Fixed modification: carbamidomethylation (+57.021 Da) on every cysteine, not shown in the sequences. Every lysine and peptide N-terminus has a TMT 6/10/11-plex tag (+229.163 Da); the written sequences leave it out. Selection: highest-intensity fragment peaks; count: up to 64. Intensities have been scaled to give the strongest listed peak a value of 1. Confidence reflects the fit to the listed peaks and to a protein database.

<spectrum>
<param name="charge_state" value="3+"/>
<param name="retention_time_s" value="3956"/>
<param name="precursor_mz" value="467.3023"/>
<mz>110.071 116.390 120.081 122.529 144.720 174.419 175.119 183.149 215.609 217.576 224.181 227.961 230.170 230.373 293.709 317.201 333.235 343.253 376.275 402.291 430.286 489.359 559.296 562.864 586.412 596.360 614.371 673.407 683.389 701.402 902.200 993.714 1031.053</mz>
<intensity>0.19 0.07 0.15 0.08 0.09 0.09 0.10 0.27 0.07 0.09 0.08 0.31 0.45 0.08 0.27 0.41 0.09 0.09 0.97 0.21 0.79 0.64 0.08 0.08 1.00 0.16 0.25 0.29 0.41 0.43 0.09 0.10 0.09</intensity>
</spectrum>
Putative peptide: SIPSSLPIK (confidence 0.99)
Calculated mass: 1398.8852 Da
Mass error: -0.1 ppm
Share of listed intensity explained: 73%
Bonds covered: 7 of 8
Protein's organism: Drosophila melanogaster
Observed mass: 1398.885 Da
Order not fixed by the main ion series: P3-S4
Marked peaks: y3 = 586.412, y1 = 376.275, b2 = 430.286, y2 = 489.359, whole tag = 230.170, b5 = 701.402, b5-H2O = 683.389, b1 = 317.201, a5 = 673.407, y3^2 = 293.709, b4 = 614.371, a2 = 402.291, b4-H2O = 596.360

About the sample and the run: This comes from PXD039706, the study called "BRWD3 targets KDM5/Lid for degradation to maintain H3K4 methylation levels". Sample: Drosophila melanogaster. The sample: material: embryos; time: 18-24 h after egg laying; extract: anti-HA immunoprecipitation; mixed conditions: BRWD3-HA IP and Oregon-R control IP, 3 replicates each. Enzyme: trypsin. Mass spectrometer: Orbitrap Fusion. Fragmentation method: HCD.